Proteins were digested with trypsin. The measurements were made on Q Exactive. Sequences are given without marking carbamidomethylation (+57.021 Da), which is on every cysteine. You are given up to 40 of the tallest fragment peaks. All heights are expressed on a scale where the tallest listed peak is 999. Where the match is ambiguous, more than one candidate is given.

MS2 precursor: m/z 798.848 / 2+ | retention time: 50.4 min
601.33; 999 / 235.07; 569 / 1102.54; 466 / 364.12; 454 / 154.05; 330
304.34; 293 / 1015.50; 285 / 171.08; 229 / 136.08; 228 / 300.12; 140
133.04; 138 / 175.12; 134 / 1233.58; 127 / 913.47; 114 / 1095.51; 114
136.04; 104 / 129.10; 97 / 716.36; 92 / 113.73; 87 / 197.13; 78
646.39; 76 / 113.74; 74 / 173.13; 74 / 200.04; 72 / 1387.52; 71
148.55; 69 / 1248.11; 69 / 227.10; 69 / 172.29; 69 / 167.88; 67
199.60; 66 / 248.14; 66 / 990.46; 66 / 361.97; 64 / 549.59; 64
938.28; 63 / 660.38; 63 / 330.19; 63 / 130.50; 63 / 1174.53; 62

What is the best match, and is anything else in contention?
{"SM[Oxidation]EMSGEIDPETVR": "99%"}

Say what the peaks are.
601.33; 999 y_5+ / 235.07; 569 b_2+ / 1102.54; 466 y_10+ / 364.12; 454 b_3+ / 154.05; 330 unassigned
304.34; 293 unassigned / 1015.50; 285 y_9+ / 171.08; 229 b_2-CH4SO+ / 136.08; 228 unassigned / 300.12; 140 b_3-CH4SO+
133.04; 138 unassigned / 175.12; 134 y_1+ / 1233.58; 127 y_11+ / 913.47; 114 unassigned / 1095.51; 114 unassigned
136.04; 104 unassigned / 129.10; 97 unassigned / 716.36; 92 y_6+ / 113.73; 87 unassigned / 197.13; 78 unassigned
646.39; 76 unassigned / 113.74; 74 unassigned / 173.13; 74 unassigned / 200.04; 72 unassigned / 1387.52; 71 unassigned
148.55; 69 unassigned / 1248.11; 69 unassigned / 227.10; 69 internal PE / 172.29; 69 unassigned / 167.88; 67 unassigned
199.60; 66 unassigned / 248.14; 66 unassigned / 990.46; 66 unassigned / 361.97; 64 unassigned / 549.59; 64 unassigned
938.28; 63 unassigned / 660.38; 63 unassigned / 330.19; 63 unassigned / 130.50; 63 unassigned / 1174.53; 62 unassigned

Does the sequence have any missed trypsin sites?
None present.

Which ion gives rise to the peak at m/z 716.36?
The signal at m/z 716.36 is annotated y_6+: the last 6 residues (DPETVR), charge 1+.

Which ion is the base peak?
m/z 601.33: y_5+, the last 5 residues (PETVR), charge 1+.

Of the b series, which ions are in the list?
b2 and b3.